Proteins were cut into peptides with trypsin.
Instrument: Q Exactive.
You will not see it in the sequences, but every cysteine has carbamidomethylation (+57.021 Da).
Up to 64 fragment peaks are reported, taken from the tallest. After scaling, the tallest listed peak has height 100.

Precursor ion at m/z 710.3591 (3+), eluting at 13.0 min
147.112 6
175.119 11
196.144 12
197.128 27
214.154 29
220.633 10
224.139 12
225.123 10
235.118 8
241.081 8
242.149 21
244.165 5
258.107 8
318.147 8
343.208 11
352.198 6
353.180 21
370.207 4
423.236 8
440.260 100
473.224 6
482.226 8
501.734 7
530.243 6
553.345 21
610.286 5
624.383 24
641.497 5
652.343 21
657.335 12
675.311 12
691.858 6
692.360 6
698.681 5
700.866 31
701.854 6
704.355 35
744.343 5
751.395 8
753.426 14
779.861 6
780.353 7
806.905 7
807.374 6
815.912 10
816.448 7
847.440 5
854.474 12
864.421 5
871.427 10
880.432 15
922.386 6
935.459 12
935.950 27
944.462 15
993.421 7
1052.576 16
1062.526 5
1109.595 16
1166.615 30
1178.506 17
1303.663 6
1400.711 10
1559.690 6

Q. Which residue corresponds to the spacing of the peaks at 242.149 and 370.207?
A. Here the gap is 128.058, a match for glutamine (Q) with its residue mass of 128.059.

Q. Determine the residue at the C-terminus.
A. Arginine, symbol R.

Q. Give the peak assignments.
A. 175.119: y1, 343.208: y3, 440.260: y4, 220.633: y4++, 553.345: y5, 624.383: y6, 753.426: y7, 854.474: y8, 1052.576: y10, 1109.595: y11, 1166.615: y12, 1303.663: y13, 652.343: y13++, 1400.711: y14, 700.866: y14++, 751.395: y15++, 815.912: y16++, 880.432: y17++, 944.462: y18++, 242.149: b2, 370.207: b3, 482.226: b8++, 423.236: y4-NH3, 691.858: y14-H2O++, 692.360: y14-NH3++, 806.905: y16-H2O++, 871.427: y17-H2O++, 935.459: y18-H2O++, 935.950: y18-NH3++, 224.139: b2-H2O, 225.123: b2-NH3, 352.198: b3-H2O, 353.180: b3-NH3, 610.286: b5-H2O, 473.224: b8-H2O++, 501.734: b9-H2O++, 530.243: b10-H2O++, 744.343: b14-H2O++, 1559.690: b15-NH3, 779.861: b15-H2O++, 780.353: b15-NH3++, 214.154: a2, 704.355: p-H2O+++, 235.118: int. PH, 258.107: int. QE

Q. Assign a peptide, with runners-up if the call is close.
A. QLQEETPHGGPTTEALPPAR - 99%

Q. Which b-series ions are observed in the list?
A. b2, b3 and b8.

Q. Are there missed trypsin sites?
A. No, none.

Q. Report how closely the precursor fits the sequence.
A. Since the calculated m/z is 710.3589, the error works out to +0.3 ppm.